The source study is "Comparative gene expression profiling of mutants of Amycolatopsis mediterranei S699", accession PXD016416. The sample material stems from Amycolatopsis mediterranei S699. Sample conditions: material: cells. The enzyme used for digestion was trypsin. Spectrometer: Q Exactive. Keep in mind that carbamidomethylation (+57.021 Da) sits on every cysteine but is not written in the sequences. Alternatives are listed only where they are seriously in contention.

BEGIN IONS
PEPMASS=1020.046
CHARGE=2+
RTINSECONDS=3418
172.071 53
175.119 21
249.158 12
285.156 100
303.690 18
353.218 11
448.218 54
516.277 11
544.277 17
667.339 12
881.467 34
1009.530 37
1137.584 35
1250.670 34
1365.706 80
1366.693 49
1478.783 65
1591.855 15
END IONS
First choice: NGIYIIDLQQTLTYIDR
Certainty: 0.99
Other candidates: -
Species: Amycolatopsis mediterranei | Residues whose order the peaks leave open: N1-G2, T11-L12, T13-D16
Peak labels:
| m/z | ion |
|---|---|
| 172.071 | b2+ |
| 175.119 | y1+ |
| 285.156 | b3+ |
| 448.218 | b4+ |
| 544.277 | b5-NH3+ |
| 667.339 | y5+ |
| 881.467 | y7+ |
| 1009.530 | y8+ |
| 1137.584 | y9+ |
| 1250.670 | y10+ |
| 1365.706 | y11+ |
| 1478.783 | y12+ |
| 1591.855 | y13+ |